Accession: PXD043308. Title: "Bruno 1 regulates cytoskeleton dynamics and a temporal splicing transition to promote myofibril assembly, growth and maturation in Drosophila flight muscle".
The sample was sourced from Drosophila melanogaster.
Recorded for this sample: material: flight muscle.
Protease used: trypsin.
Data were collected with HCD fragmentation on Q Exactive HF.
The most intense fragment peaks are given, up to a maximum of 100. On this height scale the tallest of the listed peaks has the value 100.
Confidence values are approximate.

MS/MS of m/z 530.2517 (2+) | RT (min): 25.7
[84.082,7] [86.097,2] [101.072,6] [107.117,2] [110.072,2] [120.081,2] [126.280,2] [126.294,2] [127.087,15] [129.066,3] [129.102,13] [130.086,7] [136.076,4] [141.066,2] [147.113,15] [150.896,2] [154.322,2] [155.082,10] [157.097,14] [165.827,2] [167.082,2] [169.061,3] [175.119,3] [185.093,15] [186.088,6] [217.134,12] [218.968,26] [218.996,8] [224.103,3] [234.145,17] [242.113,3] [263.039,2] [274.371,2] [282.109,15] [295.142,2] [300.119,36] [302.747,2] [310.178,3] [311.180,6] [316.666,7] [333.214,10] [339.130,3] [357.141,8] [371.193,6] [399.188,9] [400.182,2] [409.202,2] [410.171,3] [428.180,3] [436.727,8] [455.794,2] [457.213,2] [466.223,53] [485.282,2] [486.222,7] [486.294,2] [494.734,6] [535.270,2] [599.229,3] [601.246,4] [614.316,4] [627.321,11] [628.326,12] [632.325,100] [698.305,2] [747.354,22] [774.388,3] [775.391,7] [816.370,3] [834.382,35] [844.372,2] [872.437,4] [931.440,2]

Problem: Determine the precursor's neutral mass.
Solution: A neutral mass of 1058.489 Da follows from (m/z − 1.00728) × 2.

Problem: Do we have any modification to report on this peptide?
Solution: The answer is no.

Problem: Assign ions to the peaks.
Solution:
  84.082 Imm-K-17
  101.072 a2
  127.087 int GP-28
  129.066 b2
  129.102 y1-18
  130.086 y1-17
  147.113 y1
  155.082 int GP
  157.097 int PS-28
  167.082 int PS-18
  185.093 int PS
  224.103 int GPS-18
  234.145 y2
  242.113 int GPS
  282.109 int PSD-18
  295.142 b4-18
  300.119 int PSD
  316.666 y6^2
  333.214 y3
  357.141 int GPSD
  399.188 int PSDV
  400.182 a5
  410.171 b5-18
  428.180 b5
  457.213 y9-18^2
  466.223 y9^2
  486.222 y10-17^2
  494.734 y10^2
  535.270 y5
  599.229 int PSDPSD
  614.316 y6-18
  632.325 y6
  747.354 y7
  816.370 y8-18
  834.382 y8
  931.440 y9

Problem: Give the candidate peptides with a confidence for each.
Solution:
1. AGPSDPSDVSK (confidence 99%)